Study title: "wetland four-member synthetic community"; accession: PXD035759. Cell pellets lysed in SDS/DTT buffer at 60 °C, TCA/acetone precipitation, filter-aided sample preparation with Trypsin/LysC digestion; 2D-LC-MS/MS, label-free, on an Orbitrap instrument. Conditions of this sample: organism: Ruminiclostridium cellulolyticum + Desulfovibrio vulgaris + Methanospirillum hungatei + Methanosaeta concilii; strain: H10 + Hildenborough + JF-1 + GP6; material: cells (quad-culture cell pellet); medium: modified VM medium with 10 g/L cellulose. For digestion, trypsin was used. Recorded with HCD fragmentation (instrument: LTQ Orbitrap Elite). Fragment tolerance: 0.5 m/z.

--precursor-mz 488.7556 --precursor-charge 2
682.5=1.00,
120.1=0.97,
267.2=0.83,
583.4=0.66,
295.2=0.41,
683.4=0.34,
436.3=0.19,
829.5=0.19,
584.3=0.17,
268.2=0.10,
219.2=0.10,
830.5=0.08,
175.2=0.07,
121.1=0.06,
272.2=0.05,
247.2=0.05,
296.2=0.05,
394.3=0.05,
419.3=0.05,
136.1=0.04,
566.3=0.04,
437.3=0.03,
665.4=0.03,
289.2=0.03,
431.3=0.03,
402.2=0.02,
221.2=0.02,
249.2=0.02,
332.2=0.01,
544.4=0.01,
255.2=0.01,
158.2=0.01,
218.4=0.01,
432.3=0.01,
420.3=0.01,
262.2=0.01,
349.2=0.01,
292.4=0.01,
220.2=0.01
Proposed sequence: FFVFFNR 99%
Mods: none
Chemical formula: C51H65N11O9
Share of listed intensity explained: 73%
Bonds covered: 6 of 6
From protein: Flavodoxin/nitric oxide synthase (Ccel_2544, B8I6A7)
Location: 116-122
Protein's organism: Ruminiclostridium cellulolyticum
Observed mass: 975.497 Da
Annotated peaks: 175.2 (y_1 +R), 289.2 (y_2 +N), 436.3 (y_3 +F), 583.4 (y_4 +F), 682.5 (y_5 +V), 829.5 (y_6 +F), 295.2 (b_2 +FF), 394.3 (b_3 +V), 272.2 (y_2-NH3), 419.3 (y_3-NH3), 566.3 (y_4-NH3), 665.4 (y_5-NH3), 267.2 (a_2), 420.3 (y_3-NH3 13C), 437.3 (y_3 13C), 584.3 (y_4 13C), 683.4 (y_5 13C), 830.5 (y_6 13C)